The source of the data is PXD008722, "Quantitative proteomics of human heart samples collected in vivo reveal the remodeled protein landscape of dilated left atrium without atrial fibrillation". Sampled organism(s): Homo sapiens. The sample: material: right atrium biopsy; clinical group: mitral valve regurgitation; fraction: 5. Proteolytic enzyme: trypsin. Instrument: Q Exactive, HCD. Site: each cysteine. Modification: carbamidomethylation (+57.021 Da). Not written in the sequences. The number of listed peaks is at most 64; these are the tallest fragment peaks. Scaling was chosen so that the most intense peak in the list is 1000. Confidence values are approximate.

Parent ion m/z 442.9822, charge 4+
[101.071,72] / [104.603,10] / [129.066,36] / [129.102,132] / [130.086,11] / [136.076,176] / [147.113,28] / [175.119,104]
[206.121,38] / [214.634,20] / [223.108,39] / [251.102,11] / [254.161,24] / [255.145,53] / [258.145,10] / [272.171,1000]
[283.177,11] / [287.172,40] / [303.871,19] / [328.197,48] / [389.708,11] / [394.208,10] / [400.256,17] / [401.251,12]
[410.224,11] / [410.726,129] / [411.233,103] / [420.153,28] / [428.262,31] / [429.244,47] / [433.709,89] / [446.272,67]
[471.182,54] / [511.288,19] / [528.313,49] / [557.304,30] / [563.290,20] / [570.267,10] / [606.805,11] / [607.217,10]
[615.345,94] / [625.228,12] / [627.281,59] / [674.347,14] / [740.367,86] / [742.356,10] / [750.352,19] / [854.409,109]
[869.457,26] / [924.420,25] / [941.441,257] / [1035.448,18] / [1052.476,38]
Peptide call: KAGATQSNIRPGGGSDPR - fairly high
Molecular formula: C71H121N27O26; Monoisotopic mass: 1767.8976 Da; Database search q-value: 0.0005; Protein: Xin actin-binding repeat-containing protein 1 (XIRP1, Q702N8); Location: 1095-1112; Taxon: Homo sapiens; Neutral mass: 1767.900 Da
Ions assigned:
175.119	y1
272.171	y2
563.290	y11++
606.805	y12++
328.197	b4
429.244	b5
557.304	b6
254.161	y2-H2O
255.145	y2-NH3
570.267	y6-H2O
627.281	y7-H2O
411.233	b5-H2O
206.121	b5-H2O++
740.367	b8-H2O
401.251	a5
129.066	AG internal
471.182	PGGGSD internal
101.071	Q immonium